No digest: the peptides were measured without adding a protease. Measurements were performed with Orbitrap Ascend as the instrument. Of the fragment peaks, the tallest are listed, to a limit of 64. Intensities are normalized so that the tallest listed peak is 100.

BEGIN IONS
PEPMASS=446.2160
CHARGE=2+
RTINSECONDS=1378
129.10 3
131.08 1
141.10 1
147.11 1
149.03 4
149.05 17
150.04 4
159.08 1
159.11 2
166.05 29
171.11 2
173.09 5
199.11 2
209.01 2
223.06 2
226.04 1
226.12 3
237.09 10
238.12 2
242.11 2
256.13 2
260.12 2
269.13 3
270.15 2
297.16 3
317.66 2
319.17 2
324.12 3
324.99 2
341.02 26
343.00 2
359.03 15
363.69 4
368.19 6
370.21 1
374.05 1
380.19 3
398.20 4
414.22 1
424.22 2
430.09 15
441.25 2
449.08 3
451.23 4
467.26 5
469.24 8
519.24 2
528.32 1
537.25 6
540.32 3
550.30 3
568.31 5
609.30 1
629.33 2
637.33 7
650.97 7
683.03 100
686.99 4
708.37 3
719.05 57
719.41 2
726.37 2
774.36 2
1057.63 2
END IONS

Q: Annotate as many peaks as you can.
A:
166.05: y1 +M[Oxidation]
237.09: y2 +A
324.12: y3 +S
199.11: b2 +TP
270.15: b3 +A
398.20: b5 +GA
469.24: b6 +A
568.31: b7 +V
726.37: b9 +SA
173.09: y2-CH4SO
260.12: y3-CH4SO
629.33: y8-CH4SO
380.19: b5-H2O
451.23: b6-H2O
550.30: b7-H2O
637.33: b8-H2O
708.37: b9-H2O
171.11: a2
370.21: a5
441.25: a6
540.32: a7
414.22: parent-CH4SO^2
226.12: int. PAG
297.16: int. PAGA
368.19: int. PAGAA
467.26: int. PAGAAV

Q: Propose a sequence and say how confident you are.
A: {"TPAGAAVSAM[Oxidation]": 0.99}